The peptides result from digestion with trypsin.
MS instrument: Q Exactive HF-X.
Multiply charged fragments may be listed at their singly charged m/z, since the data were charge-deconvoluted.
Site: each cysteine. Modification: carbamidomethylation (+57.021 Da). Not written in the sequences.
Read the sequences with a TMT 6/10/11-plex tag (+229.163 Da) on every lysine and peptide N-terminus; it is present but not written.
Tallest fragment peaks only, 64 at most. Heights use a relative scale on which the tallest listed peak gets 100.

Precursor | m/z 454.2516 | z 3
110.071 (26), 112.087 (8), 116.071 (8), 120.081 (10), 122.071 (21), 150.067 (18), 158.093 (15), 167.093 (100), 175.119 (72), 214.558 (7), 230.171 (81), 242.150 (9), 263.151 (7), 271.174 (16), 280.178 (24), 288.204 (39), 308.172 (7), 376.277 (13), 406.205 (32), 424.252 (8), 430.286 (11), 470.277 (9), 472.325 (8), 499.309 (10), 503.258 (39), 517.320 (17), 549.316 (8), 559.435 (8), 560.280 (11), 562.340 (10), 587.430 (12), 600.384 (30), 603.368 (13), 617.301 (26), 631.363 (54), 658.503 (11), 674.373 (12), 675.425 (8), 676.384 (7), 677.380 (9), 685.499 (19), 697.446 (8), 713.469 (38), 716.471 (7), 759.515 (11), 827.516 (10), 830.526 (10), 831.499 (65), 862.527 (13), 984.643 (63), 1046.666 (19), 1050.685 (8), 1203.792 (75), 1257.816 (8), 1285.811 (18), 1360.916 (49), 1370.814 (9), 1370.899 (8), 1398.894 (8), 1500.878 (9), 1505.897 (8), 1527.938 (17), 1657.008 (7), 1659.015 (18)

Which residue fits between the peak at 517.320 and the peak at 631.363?
The gap comes to 114.043. The residue that fits is asparagine (N), residue mass 114.043.

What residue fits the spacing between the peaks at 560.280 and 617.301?
The gap is 57.021, which matches glycine (G), residue mass 57.021.

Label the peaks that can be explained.
y1 at 175.119 | y4 at 406.205 | y5 at 503.258 | y6 at 560.280 | y7 at 617.301 | b2 at 430.286 | b3 at 517.320 | b4 at 631.363 | y1-NH3 at 158.093 | b3-H2O at 499.309 | a4 at 603.368 | immonium R-NH3 at 112.087 | intact tag at 230.171

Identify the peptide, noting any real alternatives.
LSSNLGGPGSSR - 99%

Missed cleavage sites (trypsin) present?
No missed sites.